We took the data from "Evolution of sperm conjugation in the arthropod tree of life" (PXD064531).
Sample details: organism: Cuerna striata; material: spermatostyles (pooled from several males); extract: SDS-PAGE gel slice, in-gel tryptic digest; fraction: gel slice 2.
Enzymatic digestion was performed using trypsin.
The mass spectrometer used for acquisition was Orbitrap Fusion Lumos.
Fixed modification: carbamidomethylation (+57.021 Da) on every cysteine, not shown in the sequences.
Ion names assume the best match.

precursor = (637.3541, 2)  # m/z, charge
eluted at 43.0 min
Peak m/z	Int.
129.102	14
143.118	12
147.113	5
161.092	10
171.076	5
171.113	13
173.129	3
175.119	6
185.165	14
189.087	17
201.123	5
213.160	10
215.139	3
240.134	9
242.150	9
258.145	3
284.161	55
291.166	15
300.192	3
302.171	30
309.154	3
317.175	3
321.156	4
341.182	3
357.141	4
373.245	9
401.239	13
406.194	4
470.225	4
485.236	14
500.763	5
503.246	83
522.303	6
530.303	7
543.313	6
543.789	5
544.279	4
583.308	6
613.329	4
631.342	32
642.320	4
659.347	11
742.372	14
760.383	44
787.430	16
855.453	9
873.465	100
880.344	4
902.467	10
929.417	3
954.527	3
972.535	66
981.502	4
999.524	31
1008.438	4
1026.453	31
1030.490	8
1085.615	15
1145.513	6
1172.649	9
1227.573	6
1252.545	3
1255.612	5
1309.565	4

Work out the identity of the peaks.
  147.113 y1 +K
  291.166 y3 +GS
  406.194 y4 +D
  503.246 y5 +P
  631.342 y6 +K
  760.383 y7 +E
  873.465 y8 +I
  972.535 y9 +V
  1085.615 y10 +L
  543.313 y10 2+
  1172.649 y11 +S
  189.087 b2 +TS
  302.171 b3 +L
  401.239 b4 +V
  129.102 y1-H2O
  485.236 y5-H2O
  613.329 y6-H2O
  742.372 y7-H2O
  855.453 y8-H2O
  954.527 y9-H2O
  171.076 b2-H2O
  284.161 b3-H2O
  161.092 a2
  373.245 a4
  173.129 internal SL-CO
  185.165 internal LV-CO
  201.123 internal SL
  213.160 internal LV
  240.134 internal EK-H2O
  258.145 internal EK
  300.192 internal SLV
  341.182 internal KPD
  357.141 internal PDGS
  470.225 internal EKPD

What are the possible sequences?
TSLVIEKPDGSK (prob. 99%)

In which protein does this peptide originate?
VWFA domain-containing protein (g.33904, A0A1B6GTQ8, Cuerna arida), residues 605 to 616.